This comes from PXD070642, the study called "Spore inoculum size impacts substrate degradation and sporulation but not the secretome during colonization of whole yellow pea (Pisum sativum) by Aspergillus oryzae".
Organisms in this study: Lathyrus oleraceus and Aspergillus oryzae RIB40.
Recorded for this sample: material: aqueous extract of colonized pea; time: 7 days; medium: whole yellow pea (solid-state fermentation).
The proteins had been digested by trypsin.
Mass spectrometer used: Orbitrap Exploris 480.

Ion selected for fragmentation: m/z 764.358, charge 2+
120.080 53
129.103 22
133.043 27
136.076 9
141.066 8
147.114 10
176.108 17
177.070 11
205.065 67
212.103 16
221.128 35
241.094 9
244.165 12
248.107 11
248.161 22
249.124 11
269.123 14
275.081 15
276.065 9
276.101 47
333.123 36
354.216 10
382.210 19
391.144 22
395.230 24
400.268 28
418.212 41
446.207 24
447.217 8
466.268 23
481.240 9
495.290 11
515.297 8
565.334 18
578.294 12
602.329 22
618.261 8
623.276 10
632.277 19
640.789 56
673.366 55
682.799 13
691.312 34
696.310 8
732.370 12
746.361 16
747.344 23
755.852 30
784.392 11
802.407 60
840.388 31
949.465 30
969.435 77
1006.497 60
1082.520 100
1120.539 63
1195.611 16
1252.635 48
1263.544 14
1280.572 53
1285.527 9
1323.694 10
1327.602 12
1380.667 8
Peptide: M(ox)GAGIIEC(cam)DVAFTK, probability 99%
Elemental formula: C65H106N16O22S2
Theoretical neutral mass: 1526.7109 Da
Backbone bonds with an ion: 12 of 13
From protein: glycerophosphodiester phosphodiesterase (AO090001000113, Q2UP49)
Precursor neutral mass: 1526.701 Da
Identified fragments:
* 147.114 = y1
* 248.161 = y2
* 395.230 = y3
* 466.268 = y4
* 565.334 = y5
* 840.388 = y7
* 969.435 = y8
* 1082.520 = y9
* 1195.611 = y10
* 1252.635 = y11
* 1380.667 = y13
* 205.065 = b2
* 276.101 = b3
* 333.123 = b4
* 446.207 = b5
* 1280.572 = b12
* 129.103 = y1-18
* 141.066 = b2-64
* 212.103 = b3-64
* 269.123 = b4-64
* 382.210 = b5-64
* 495.290 = b6-64
* 177.070 = a2
* 248.107 = a3
* 418.212 = a5
* 755.852 = p-17^2
* 221.128 = internal-FT-28
* 249.124 = internal-FT
* 276.065 = internal-C(cam)D
* 120.080 = immonium F
* 133.043 = immonium C(cam)